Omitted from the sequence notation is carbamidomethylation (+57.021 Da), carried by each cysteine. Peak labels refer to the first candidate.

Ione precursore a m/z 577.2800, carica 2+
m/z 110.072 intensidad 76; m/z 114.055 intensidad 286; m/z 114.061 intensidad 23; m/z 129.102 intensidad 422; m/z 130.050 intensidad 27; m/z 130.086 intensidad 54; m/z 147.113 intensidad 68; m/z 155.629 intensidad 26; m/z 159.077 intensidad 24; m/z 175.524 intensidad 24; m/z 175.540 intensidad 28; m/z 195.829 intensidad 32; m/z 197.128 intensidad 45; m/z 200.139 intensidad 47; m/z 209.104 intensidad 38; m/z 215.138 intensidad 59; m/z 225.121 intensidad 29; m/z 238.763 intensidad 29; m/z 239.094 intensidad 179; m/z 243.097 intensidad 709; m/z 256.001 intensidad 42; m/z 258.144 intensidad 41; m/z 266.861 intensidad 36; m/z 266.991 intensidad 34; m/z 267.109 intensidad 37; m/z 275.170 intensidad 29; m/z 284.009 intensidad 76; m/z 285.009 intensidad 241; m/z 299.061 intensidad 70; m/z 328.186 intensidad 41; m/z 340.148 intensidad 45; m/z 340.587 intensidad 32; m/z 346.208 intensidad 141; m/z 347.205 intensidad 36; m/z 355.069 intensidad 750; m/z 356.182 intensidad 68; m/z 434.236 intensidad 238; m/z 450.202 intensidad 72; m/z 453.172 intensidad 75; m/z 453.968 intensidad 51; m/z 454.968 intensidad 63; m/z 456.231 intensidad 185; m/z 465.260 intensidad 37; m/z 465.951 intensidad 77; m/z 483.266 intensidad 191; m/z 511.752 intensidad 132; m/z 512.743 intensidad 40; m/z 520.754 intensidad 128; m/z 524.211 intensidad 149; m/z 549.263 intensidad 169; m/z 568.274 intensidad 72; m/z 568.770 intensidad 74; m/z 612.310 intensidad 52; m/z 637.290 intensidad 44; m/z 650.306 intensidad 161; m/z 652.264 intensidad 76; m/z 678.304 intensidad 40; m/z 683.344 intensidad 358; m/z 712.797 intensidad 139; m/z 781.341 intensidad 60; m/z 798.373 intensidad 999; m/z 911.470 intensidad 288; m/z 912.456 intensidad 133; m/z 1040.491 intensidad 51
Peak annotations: {"y1+": 147.11, "y2+": 275.17, "y3+": 346.21, "y4+": 483.27, "y5+": 612.31, "y6+": 683.34, "y7+": 798.37, "y8++": 456.23, "y9+": 1040.49, "y9++": 520.75, "b1+": 114.06, "b2+": 243.10, "b3+": 356.18, "y1-H2O+": 129.10, "y1-NH3+": 130.09, "y2-NH3+": 258.14, "y7-NH3+": 781.34, "y9-H2O++": 511.75, "a3+": 328.19, "p-H2O++": 568.27, "p-NH3++": 568.77, "int. HA": 209.10, "int. EH": 267.11, "int. DAEH": 453.17, "Imm-H": 110.07}
Hits:
1. [Acetyl]-AELDAEHAQK (prob. 99%)
Chemical formula: C48H76N14O19; Explained intensity: 54%; Bonds covered: 9 of 9; Protein match: Dysbindin (DTNBP1, Q96EV8); Taxon: Homo sapiens; Measured neutral mass: 1152.545 Da; Stretches of unproven order: none

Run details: Species of origin: Homo sapiens. Protease used: trypsin. Fragmentation was done with HCD.